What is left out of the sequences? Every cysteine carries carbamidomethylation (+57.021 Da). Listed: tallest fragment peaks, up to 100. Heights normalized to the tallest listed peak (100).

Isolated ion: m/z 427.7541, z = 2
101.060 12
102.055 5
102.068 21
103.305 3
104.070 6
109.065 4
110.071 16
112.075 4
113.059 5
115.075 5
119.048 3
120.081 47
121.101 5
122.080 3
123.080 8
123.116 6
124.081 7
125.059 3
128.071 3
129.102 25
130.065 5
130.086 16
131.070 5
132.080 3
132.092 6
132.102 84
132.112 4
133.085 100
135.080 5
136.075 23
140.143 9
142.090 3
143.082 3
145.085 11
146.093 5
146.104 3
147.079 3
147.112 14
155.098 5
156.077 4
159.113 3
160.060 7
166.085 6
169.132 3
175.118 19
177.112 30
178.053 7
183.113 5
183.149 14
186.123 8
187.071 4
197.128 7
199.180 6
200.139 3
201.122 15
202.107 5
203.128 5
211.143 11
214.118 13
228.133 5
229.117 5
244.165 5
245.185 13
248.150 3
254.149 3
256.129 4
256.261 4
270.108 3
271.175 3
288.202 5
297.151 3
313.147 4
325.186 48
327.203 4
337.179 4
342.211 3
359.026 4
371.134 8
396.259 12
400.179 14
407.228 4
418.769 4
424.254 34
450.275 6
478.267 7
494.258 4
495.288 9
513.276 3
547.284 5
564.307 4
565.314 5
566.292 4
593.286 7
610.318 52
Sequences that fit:
#1 PLNVADLI (firm, 99%)
Modified residues: none
Monoisotopic mass: 853.4909 Da
Precursor error: +3.2 ppm
Matched intensity: 32%
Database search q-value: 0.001
Protein's organism: Homo sapiens
Order taken from the database: P1-L2
Explained peaks:
132.102 → y1
183.149 → a2
211.143 → b2
245.185 → y2
325.186 → b3
327.203 → int(LNV)
396.259 → a4
400.179 → int(NVAD)
407.228 → b4-NH3
424.254 → b4
478.267 → b5-NH3
495.288 → b5
593.286 → b6-NH3
610.318 → b6

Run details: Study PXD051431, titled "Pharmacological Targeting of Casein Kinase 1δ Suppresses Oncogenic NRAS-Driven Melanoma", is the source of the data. Sample from Homo sapiens. The study asks how oncogenic NRAS Q61 mutants are stabilised in melanoma and identifies CK1δ and the deubiquitinase USP46 as regulators. Tandem affinity purification coupled to mass spectrometry was used to find interactors of FLAG-S-tagged NRAS Q61R and USP46, compared with an empty vector control, in melanoma cells. The sample: material: cells; treatment: bait: FLAG-S-USP46; extract: tandem affinity purification (anti-FLAG then S-protein). The digesting enzyme was trypsin. The measurements used Q Exactive as the mass spectrometer and HCD for fragmentation.